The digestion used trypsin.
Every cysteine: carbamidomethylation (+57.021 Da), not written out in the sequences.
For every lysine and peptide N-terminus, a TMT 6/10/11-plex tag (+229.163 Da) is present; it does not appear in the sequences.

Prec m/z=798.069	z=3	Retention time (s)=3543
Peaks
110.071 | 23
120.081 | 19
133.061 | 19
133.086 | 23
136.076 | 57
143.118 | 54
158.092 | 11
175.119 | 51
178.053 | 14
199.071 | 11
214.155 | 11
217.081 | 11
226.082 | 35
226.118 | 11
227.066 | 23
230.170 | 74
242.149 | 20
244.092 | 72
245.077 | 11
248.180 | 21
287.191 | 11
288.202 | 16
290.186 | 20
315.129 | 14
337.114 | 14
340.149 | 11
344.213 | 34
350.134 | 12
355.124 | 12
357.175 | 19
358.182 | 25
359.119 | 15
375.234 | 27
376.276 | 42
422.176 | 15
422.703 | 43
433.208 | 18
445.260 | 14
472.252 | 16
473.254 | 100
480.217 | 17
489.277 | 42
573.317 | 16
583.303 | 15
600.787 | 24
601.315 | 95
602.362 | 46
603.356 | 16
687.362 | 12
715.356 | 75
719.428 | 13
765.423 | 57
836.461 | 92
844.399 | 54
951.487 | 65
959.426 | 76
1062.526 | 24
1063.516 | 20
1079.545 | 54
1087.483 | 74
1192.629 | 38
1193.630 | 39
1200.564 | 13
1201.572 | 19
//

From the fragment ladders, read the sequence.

Precursor at m/z 798.069 and 3+, hence neutral mass 2391.185 Da.

Reading from the C-terminal end, the y series starts at water plus a proton (19.018):
y1 175.119: +156.101 = R
y2 288.202: +113.083 = L/I
y3 375.234: +87.032 = S
y4 489.277: +114.043 = N
y5 602.362: +113.085 = L/I
y6 765.423: +163.061 = Y
y7 836.461: +71.038 = A
y8 951.487: +115.026 = D
y9 1079.545: +128.058 = Q
y10 1192.629: +113.084 = L/I
Going from the last y ion to the whole peptide (MH+): 1199.56 = a stretch that the mass alone does not identify

The b series goes from the N-terminus, and its starting value is a proton (1.007):
b1 287.191: +286.184 = G with the terminal +229.16
b2 344.213: +57.022 = G
b3 473.254: +129.041 = E
b4 601.315: +128.061 = Q
b5 715.356: +114.041 = N
b6 844.399: +129.043 = E
b7 959.426: +115.027 = D
b8 1087.483: +128.057 = Q
b9 1200.564: +113.081 = L/I

GGEQNEDQLLQDAYLNSLR is the matched peptide, and its calculated mass is 2391.187 Da. Note that the steps do not separate L from I.

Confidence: very strong
Peak identities:
  175.119 y1+
  288.202 y2+
  375.234 y3+
  489.277 y4+
  602.362 y5+
  765.423 y6+
  836.461 y7+
  951.487 y8+
  1079.545 y9+
  1192.629 y10+
  287.191 b1+
  344.213 b2+
  473.254 b3+
  601.315 b4+
  715.356 b5+
  844.399 b6+
  959.426 b7+
  1087.483 b8+
  1200.564 b9+
  158.092 y1-NH3+
  472.252 y4-NH3+
  1062.526 y9-NH3+
  583.303 b4-H2O+
  445.260 a3+
  573.317 a4+
  687.362 a5+
  214.155 QL-CO internal
  217.081 ED-CO internal
  226.082 NE-H2O internal
  227.066 ED-H2O internal
  242.149 QL internal
  244.092 NE internal
  245.077 ED internal
  315.129 GEQ internal
  350.134 DAY internal
  357.175 DQL internal
  359.119 NED internal
  136.076 imm Y
  230.170 cleaved tag
  1193.630 y10+ 13C
  1201.572 b9+ 13C